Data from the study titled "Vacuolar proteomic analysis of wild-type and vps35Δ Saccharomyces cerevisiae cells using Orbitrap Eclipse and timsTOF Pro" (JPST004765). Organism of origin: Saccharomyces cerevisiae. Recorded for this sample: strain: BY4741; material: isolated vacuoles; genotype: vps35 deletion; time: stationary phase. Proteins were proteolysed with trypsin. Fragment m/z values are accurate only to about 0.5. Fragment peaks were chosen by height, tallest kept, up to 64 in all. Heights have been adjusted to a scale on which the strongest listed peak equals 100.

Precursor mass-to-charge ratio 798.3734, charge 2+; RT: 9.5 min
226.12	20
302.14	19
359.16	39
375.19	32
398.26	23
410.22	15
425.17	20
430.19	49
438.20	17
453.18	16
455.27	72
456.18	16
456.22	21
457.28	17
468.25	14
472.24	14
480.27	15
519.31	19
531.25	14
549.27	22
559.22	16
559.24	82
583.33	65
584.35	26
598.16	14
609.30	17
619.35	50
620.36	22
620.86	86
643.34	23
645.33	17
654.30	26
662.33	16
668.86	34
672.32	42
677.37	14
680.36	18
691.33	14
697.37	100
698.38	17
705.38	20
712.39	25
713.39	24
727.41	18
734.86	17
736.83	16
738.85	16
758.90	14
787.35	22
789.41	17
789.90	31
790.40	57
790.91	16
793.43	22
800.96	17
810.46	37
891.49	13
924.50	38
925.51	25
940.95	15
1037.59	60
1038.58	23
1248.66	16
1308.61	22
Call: GDADAELNINQGHNK (confidence 99%)
Modified residues: none; Formula: C64H102N22O26; Precursor error: -0.8 ppm; Bond coverage: 10 of 14; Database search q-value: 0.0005; From protein: Transcriptional regulatory protein UME1 (UME1, Q03010); Residues: 315-329; Peptide ends: one end was not made by the enzyme
Labelled peaks: 226.12 (b3-18); 359.16 (b4); 398.26 (y3); 430.19 (b5); 438.20 (y4-17); 455.27 (y4); 456.18 (y4 iso1); 519.31 (y9^2); 531.25 (a6); 559.24 (b6); 583.33 (y5); 584.35 (y5 iso1); 619.35 (y11^2); 654.30 (b7-18); 672.32 (b7); 680.36 (y6-17); 697.37 (y6); 698.38 (y6 iso1); 712.39 (y13^2); 789.41 (p-18^2); 793.43 (y7-17); 810.46 (y7); 924.50 (y8); 925.51 (y8 iso1); 1037.59 (y9); 1038.58 (y9 iso1)